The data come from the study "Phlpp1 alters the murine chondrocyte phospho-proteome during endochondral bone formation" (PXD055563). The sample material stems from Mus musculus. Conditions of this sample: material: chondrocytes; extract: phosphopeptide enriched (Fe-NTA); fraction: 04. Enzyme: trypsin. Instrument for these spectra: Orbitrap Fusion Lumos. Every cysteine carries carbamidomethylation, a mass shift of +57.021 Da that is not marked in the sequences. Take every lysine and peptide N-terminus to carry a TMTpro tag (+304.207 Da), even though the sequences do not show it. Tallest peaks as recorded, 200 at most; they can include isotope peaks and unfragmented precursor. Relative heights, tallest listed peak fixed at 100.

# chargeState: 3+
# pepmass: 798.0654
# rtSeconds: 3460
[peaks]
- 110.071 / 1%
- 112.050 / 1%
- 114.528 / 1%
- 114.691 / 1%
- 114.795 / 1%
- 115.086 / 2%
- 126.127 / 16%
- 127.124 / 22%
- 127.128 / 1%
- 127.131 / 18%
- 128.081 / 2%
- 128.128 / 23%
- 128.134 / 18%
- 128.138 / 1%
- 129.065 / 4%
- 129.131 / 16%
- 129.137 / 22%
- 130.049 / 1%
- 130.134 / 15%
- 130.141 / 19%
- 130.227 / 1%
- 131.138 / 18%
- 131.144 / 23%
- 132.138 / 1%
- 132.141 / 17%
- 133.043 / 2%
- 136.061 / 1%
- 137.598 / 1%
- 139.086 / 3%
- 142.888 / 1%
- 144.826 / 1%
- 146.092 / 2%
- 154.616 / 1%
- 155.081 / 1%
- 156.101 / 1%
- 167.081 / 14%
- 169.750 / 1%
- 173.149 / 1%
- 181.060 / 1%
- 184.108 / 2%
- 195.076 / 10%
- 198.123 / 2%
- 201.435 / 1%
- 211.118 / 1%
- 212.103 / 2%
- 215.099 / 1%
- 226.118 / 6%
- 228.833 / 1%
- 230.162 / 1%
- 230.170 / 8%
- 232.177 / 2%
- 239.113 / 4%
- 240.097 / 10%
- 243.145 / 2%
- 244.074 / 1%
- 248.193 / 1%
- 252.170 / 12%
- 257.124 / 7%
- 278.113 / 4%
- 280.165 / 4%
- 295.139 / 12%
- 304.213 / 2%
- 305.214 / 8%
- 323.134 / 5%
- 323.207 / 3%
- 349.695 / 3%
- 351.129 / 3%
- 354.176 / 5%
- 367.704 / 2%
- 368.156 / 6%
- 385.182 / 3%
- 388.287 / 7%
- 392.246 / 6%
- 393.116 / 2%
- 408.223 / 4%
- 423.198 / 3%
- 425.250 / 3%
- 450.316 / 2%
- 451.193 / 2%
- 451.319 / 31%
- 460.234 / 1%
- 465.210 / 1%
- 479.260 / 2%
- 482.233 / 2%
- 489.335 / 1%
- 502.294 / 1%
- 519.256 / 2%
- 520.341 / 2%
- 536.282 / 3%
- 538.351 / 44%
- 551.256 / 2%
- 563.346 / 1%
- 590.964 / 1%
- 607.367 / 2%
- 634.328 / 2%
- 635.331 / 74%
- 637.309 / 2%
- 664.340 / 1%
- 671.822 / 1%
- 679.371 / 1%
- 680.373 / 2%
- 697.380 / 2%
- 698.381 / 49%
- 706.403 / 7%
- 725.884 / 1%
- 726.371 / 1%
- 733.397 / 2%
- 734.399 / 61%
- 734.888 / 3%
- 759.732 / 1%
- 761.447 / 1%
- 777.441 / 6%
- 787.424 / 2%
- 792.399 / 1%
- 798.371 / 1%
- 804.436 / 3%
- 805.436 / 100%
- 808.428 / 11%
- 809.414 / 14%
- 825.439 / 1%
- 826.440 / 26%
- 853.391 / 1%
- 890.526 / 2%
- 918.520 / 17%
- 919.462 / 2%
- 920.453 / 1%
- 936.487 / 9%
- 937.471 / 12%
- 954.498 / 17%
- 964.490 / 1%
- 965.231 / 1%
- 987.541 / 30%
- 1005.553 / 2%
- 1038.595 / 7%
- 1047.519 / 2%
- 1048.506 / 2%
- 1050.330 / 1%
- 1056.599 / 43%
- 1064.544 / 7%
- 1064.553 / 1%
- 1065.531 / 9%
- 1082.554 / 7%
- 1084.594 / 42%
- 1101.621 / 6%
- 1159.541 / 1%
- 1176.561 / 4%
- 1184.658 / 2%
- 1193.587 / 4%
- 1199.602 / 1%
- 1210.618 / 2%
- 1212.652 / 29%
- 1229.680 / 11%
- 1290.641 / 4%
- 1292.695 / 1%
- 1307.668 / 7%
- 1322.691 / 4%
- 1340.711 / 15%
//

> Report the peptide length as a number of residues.
The peptide is 15 residues long.

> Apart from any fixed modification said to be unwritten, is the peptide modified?
Yes, the peptide is modified: phosphorylation on S7.

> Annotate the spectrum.
126.13 [tag reporter], 127.12 [tag reporter], 127.13 [tag reporter], 127.13 [tag reporter], 128.13 [tag reporter], 128.13 [tag reporter], 128.14 [tag reporter], 129.13 [tag reporter], 129.14 [tag reporter], 130.13 [tag reporter], 130.14 [tag reporter], 131.14 [tag reporter], 131.14 [tag reporter], 132.14 [tag reporter], 132.14 [tag reporter], 133.04 [imm(C(cam))], 198.12 [internal-PQ-CO], 226.12 [internal-PQ], 257.12 [internal-QQ], 305.21 [cleaved tag], 349.70 [y3(2+)], 354.18 [internal-PQQ], 385.18 [internal-QQQ], 392.25 [b1], 393.12 [internal-S(ph)PQ], 451.19 [internal-VAIS(ph)], 451.32 [y1], 482.23 [internal-PQQQ], 502.29 [b2-H2O], 520.34 [y2-H2O], 538.35 [y2], 635.33 [b3], 680.37 [y3-H2O], 698.38 [y3], 706.40 [a4], 734.40 [b4], 777.44 [a5], 787.42 [b5-H2O], 805.44 [b5], 808.43 [y4-H2O], 809.41 [y4-NH3], 826.44 [y4], 890.53 [a6], 918.52 [b6], 936.49 [y5-H2O], 937.47 [y5-NH3], 954.50 [y5], 987.54 [b7-H3PO4], 1064.54 [y6-H2O], 1065.53 [y6-NH3], 1082.55 [y6], 1084.59 [b8-H3PO4], 1193.59 [y7-NH3], 1210.62 [y7], 1212.65 [b9-H3PO4], 1290.64 [y8-NH3], 1307.67 [y8], 1340.71 [b10-H3PO4]

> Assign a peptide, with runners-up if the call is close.
  SQDVAIS(ph)PQQQQCSK (prob. 99%)

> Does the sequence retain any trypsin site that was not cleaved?
Missed sites: 0.

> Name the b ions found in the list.
b1, b3, b4, b5 and b6.

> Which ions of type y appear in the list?
y1, y2, y3, y4, y5, y6, y7 and y8.